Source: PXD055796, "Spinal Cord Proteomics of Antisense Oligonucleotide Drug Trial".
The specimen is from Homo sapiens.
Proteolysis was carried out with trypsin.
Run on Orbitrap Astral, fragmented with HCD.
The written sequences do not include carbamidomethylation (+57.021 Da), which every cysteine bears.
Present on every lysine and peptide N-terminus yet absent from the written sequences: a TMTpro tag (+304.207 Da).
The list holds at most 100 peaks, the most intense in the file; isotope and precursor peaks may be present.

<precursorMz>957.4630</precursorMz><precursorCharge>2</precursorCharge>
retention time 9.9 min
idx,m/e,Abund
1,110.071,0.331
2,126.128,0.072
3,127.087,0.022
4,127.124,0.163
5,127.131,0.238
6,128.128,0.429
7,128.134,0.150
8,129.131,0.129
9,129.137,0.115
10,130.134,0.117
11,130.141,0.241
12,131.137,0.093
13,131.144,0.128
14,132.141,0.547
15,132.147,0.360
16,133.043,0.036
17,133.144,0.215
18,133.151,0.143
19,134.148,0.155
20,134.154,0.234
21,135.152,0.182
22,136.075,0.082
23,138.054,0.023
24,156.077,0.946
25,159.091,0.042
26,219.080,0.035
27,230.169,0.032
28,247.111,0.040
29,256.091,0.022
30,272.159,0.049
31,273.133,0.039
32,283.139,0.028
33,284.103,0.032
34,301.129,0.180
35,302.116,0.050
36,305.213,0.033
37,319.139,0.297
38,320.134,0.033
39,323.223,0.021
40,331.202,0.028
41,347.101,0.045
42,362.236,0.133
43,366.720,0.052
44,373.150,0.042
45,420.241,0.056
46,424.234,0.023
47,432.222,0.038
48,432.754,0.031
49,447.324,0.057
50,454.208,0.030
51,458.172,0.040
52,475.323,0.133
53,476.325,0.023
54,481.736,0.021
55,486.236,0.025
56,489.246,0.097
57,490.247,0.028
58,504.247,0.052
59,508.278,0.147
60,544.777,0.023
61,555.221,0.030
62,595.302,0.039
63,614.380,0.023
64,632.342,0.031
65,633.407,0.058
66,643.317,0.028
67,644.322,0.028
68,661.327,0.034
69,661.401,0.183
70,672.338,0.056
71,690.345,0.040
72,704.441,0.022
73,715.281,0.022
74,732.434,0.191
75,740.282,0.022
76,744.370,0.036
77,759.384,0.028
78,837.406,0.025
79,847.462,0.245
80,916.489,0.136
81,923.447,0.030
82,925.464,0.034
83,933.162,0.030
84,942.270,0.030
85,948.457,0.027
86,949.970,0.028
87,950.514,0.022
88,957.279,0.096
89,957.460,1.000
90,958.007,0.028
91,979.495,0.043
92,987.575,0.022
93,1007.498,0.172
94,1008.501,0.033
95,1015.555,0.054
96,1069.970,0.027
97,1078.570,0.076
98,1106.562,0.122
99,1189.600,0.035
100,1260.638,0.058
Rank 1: GLWADCVM(+15.99)ATGLYH [confident]
Modified residues: oxidation on M8; Calculated mass: 1912.9136 Da; Precursor error: -1.1 ppm; Matched intensity: 84%; Protein match: Claudin-11 (CLDN11, O75508); Protein positions: 51-64; Precursor neutral mass: 1912.911 Da; Specificity: one end was not made by the enzyme
Ion assignments:
precursor++ 957.460
y1 156.077
reporter 132.141
reporter 128.128
reporter 132.147
imm. H 110.071
y2 319.139
b5 847.462
reporter 130.141
reporter 127.131
reporter 134.154
reporter 133.144
b4 732.434
b3 661.401
reporter 135.152
y2-H2O 301.129
b6 1007.498
reporter 127.124
reporter 134.148
reporter 128.134
reporter 133.151
b2 475.323
b1 362.236
reporter 129.131
reporter 131.144
b7 1106.562
reporter 130.134
reporter 129.137
y4 489.246
reporter 131.137
imm. Y 136.075
a7 1078.570
reporter 126.128
a3 633.407
b9-CH4SO 1260.638
a2 447.324
internal-TGL 272.159
internal-ADC 347.101
a6 979.495
internal-WAD 373.150
imm. W 159.091
internal-VM(+15.99) 247.111
y3 432.222
imm. C(cam) 133.043
y7-CH4SO 744.370
internal-M(+15.99)A 219.080
b8-CH4SO 1189.600
y6 661.327
precursor-CH4SO++ 925.464
cleaved tag 305.213
b6 M+1 1008.501
y6-H2O 643.317
y4 M+1 490.247
precursor-H2O++ 948.457
internal-LWAD 486.236
b2 M+1 476.325
a4 704.441